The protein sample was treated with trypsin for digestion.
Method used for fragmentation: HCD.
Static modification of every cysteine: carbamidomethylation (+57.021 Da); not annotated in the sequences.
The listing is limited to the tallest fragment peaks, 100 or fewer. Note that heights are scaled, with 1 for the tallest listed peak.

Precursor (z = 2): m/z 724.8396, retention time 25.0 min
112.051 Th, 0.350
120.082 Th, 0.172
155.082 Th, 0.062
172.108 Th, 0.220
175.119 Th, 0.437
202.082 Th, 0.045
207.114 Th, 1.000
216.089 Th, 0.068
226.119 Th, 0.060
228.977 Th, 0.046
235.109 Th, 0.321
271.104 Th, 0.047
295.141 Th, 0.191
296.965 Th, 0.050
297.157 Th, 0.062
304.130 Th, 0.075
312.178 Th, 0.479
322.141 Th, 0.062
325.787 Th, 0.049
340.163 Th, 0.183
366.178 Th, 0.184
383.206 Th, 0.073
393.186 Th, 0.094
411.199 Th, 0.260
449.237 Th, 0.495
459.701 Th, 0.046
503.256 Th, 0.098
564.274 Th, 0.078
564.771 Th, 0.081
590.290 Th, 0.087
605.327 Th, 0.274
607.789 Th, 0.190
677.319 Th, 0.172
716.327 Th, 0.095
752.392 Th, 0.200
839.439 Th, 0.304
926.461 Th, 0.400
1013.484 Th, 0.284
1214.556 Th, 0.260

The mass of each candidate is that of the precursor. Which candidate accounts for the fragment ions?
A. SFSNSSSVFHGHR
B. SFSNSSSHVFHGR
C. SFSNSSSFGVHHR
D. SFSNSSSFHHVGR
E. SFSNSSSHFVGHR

Option C. For the b and y ions, the match counts are 11 for A, 10 for B, 13 for C, 11 for D and 11 for E.

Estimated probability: 0.99
Peak labels:
F immonium: 120.082
y1+: 175.119
SN internal: 202.082
a2+: 207.114
b2+: 235.109
b3-H2O+: 304.130
y2+: 312.178
b3+: 322.141
y3+: 449.237
y10++: 564.274
y10++ iso1: 564.771
y5+: 605.327
y11++: 607.789
precursor-NH3++: 716.327
y6+: 752.392
y7+: 839.439
y8+: 926.461
y9+: 1013.484
y11+: 1214.556